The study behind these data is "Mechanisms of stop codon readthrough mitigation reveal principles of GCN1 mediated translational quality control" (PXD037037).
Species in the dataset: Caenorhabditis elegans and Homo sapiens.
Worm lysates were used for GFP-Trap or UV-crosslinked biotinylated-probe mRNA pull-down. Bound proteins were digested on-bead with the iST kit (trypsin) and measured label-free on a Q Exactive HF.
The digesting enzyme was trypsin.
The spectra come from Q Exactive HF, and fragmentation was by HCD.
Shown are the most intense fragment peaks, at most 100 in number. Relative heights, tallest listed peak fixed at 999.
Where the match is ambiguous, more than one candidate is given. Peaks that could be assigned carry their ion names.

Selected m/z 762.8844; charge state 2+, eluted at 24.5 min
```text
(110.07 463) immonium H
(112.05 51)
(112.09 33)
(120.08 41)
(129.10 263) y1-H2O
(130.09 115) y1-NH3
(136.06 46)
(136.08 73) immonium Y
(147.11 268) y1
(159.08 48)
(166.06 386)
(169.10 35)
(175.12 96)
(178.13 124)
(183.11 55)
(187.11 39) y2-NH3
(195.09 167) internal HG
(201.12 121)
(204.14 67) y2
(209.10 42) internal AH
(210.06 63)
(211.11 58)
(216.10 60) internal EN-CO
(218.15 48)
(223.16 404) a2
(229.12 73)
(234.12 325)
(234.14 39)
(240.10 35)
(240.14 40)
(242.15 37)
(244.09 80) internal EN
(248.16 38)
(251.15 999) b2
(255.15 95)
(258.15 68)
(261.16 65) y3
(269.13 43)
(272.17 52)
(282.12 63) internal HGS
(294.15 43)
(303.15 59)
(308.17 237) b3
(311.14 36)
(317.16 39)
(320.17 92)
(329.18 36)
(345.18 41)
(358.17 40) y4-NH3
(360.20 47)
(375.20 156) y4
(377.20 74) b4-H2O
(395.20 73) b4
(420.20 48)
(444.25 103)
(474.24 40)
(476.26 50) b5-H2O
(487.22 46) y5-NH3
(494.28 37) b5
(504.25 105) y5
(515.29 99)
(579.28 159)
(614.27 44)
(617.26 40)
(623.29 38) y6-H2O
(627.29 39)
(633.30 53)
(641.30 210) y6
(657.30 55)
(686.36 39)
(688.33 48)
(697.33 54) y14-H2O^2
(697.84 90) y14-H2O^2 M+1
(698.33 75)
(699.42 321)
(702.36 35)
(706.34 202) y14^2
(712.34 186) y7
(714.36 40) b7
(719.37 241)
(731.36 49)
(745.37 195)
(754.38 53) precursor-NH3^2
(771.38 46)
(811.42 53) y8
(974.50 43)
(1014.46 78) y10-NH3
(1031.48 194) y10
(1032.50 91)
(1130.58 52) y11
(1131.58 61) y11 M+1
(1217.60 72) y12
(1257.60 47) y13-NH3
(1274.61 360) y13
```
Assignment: LHGSVGYVAHENGGK - confident, 99%
Molecular formula: C66H101N21O21
Mass error: +4.0 ppm
Bond coverage: 13 of 14
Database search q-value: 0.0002
From protein: Lupus La protein (ssb-1, O01806)
Protein positions: 253-267
Protein's organism: Caenorhabditis elegans
Measured neutral mass: 1523.754 Da
Residues whose order the peaks leave open: G6-Y7